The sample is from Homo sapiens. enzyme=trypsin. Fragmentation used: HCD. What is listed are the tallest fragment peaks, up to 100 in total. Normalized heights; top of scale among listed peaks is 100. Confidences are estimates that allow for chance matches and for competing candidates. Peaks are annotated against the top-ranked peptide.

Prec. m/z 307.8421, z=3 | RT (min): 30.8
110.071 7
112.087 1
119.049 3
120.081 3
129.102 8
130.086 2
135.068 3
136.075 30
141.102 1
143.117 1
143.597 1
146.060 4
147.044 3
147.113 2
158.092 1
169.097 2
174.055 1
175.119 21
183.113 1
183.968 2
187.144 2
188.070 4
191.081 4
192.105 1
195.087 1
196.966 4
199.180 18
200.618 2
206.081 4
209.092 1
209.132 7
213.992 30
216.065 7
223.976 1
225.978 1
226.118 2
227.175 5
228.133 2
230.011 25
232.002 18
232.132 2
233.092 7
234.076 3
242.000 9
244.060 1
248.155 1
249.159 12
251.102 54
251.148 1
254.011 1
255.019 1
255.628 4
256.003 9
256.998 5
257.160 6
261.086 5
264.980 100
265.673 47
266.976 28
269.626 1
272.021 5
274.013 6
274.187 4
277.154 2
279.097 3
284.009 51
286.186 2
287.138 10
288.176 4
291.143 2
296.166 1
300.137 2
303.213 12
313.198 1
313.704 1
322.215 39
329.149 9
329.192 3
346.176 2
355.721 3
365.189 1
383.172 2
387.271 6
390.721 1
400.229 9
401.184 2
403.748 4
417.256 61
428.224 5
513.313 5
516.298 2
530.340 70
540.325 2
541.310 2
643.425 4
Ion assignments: 175.12 y1, 303.21 y2, 417.26 y3, 209.13 y3++, 530.34 y4, 265.67 y4++, 643.43 y5, 322.22 y5++, 403.75 y6++, 279.10 b2, 158.09 y1-NH3, 286.19 y2-NH3, 143.60 y2-NH3++, 400.23 y3-NH3, 200.62 y3-NH3++, 513.31 y4-NH3, 257.16 y4-NH3++, 313.70 y5-NH3++, 261.09 b2-H2O, 251.10 a2, 199.18 int. IL-CO, 227.18 int. IL, 228.13 int. LN, 249.16 int. YI-CO, 277.15 int. YI, 112.09 immonium R-NH3, 136.08 immonium Y
Top candidate: DYILNKR
ID confidence: high
Mods: none; Mass error: -3.8 ppm; Share of listed intensity explained: 48%; Taxon: Homo sapiens; Order not fixed by the main ion series: none